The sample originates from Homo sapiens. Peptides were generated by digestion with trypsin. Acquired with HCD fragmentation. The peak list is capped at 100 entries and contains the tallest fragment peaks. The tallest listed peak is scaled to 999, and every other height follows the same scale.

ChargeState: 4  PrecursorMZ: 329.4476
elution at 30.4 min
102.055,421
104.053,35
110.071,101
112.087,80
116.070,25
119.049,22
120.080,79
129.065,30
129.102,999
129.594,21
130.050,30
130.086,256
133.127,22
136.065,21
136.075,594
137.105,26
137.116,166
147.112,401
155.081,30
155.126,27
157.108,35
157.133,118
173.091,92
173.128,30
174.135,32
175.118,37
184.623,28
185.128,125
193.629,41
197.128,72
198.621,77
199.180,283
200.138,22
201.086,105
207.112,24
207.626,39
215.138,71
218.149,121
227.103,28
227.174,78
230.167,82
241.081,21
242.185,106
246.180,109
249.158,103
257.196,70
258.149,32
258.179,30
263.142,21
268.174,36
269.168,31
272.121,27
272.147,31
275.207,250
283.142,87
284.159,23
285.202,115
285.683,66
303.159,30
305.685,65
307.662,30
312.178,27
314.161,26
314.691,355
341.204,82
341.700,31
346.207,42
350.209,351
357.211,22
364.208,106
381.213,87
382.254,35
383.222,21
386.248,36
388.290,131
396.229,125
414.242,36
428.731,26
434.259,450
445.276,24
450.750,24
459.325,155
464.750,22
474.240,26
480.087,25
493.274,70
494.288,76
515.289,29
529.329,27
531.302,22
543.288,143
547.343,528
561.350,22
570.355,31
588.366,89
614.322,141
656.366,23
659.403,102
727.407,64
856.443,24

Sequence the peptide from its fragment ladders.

The 4+ precursor at m/z 329.4476 corresponds to a neutral mass of 1313.761 Da.

y series, read from the C-terminus, starting from water plus a proton (19.018):
y1 147.112: +128.094 = K
y2 275.207: +128.095 = K
y3 388.290: +113.083 = L/I
y4 459.325: +71.035 = A
y5 588.366: +129.041 = E
y6 659.403: +71.037 = A
From the final y ion to the full peptide (MH+): 655.37 = unidentified residues

Take a proton (1.007) as the start and read the b series from the N-terminus:
b2 285.202: +284.195 = possibly K + R (order not shown)
b3 414.242: +129.040 = E
b4 543.288: +129.046 = E
b5 656.366: +113.078 = L/I
b6 727.407: +71.041 = A
b7 856.443: +129.036 = E

Putting the steps together: <284.195>EELAEALKK. This is not a full sequence. I and L are not distinguished.

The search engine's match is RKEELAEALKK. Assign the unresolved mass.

284.195: RK, 284.196 by calculation
Whole peptide: calculated 1313.767 Da, measured 1313.761.

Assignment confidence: near certain
Peak labels: 102.055 -> imm E, 112.087 -> imm R-NH3, 129.102 -> y1-H2O, 129.594 -> y2-NH3++, 130.086 -> y1-NH3, 147.112 -> y1, 198.621 -> b3-H2O++, 207.626 -> b3++, 230.167 -> y4++, 257.196 -> y2-H2O, 258.179 -> y2-NH3, 263.142 -> b4-H2O++, 268.174 -> b2-NH3, 272.121 -> AEA internal, 272.147 -> b4++, 275.207 -> y2, 285.202 -> b2, 285.683 -> y5-H2O++, 364.208 -> b6++, 386.248 -> a3, 388.290 -> y3, 396.229 -> b3-H2O, 414.242 -> b3, 428.731 -> b7++, 459.325 -> y4, 515.289 -> a4, 543.288 -> b4, 570.355 -> y5-H2O, 588.366 -> y5, 656.366 -> b5, 659.403 -> y6, 727.407 -> b6, 856.443 -> b7